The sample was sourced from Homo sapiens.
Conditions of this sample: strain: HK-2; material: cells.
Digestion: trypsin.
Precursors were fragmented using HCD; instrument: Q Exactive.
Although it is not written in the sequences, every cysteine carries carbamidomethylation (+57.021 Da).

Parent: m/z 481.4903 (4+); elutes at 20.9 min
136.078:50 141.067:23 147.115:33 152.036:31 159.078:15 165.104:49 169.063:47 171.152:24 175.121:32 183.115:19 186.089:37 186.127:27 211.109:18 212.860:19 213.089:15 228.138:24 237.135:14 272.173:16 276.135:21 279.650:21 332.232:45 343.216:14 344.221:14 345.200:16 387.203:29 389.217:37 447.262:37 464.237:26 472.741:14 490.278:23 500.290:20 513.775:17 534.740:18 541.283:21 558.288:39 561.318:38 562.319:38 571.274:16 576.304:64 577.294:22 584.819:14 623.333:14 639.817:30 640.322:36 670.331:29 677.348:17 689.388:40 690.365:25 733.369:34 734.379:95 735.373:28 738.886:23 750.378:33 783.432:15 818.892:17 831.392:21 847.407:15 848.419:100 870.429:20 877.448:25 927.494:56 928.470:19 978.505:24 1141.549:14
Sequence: GQTCVVHYTGMLEDGKK
Chance of being right: 0.99
Molecular formula: C81H131N23O27S2; Calculated mass: 1921.9026 Da; Precursor mass error: +15.3 ppm; Backbone bonds with an ion: 12 of 16; Protein match: Peptidyl-prolyl cis-trans isomerase FKBP1A (FKBP1A, P62942); Position in protein: 20-36; Observed mass: 1921.932 Da; Residues the ladder does not order: G1-Q2, G10-M11, G15-K16
Explained peaks: {"imm. Y": 136.078, "y(1)": 147.115, "b(2)-17": 169.063, "b(2)": 186.089, "y(5)-18^2": 279.650, "y(3)": 332.232, "y(6)^2": 345.200, "y(4)": 447.262, "y(5)-18": 558.288, "y(10)^2": 571.274, "y(5)": 576.304, "y(11)^2": 639.817, "y(11)^2+i": 640.322, "y(6)": 689.388, "y(13)^2": 738.886, "y(14)^2": 818.892, "y(8)": 877.448, "y(9)": 978.505, "y(10)": 1141.549}